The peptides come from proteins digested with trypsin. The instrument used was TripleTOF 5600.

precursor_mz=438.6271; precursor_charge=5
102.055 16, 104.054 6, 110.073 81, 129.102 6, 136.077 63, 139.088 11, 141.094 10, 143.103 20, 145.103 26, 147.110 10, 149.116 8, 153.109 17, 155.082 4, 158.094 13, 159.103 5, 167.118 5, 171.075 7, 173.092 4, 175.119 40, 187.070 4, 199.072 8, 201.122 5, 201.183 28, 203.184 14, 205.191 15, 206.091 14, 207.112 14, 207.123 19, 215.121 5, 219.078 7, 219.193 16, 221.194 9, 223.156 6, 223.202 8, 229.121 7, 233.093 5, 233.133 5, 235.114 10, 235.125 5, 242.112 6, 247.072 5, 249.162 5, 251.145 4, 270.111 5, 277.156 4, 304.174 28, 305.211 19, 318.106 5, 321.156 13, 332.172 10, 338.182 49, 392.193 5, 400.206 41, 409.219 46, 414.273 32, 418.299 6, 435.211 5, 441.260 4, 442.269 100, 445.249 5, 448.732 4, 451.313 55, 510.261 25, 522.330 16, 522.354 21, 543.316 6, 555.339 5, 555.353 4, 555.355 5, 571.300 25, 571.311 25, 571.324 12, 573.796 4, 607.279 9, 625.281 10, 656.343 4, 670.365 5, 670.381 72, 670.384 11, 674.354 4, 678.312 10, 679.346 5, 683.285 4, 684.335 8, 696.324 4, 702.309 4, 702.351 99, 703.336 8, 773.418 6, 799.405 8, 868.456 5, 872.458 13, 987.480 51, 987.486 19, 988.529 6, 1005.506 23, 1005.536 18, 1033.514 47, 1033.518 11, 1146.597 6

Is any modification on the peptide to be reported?
Yes, as follows: an iTRAQ 8-plex tag on the N-terminus.

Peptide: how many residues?
Residue count: 16.

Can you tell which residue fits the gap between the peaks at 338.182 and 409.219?
A gap of 71.037 fits alanine (A), residue mass 71.037.

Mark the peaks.
175.119 y1, 338.182 y2, 409.219 y3, 510.261 y4, 696.324 y6, 442.269 b1, 571.311 b2, 702.351 b3, 799.405 b4, 400.206 b4^2+, 448.732 b5^2+, 1033.518 b6, 1146.597 b7, 573.796 b7^2+, 158.094 y1-NH3, 321.156 y2-NH3, 392.193 y3-NH3, 607.279 y5-H2O, 678.312 y6-H2O, 277.156 b2-H2O^2+, 684.335 b3-H2O, 414.273 a1, 543.316 a2, 674.354 a3, 155.082 int TA-H2O, 173.092 int TA, 187.070 int AD, 332.172 int PPH, 102.055 E immonium, 104.054 M immonium, 110.073 H immonium, 136.077 Y immonium, 305.211 tag ion

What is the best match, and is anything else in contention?
1) [iTRAQ8plex]-HEMPPHIYAIADTAYR: 99%

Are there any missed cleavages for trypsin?
Missed cleavages: none.

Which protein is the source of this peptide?
Myosin heavy chain 11 (MYH11, A0ABI7XLU1), residues 148 to 163.

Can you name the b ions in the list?
b1, b2, b3, b4, b5, b6 and b7.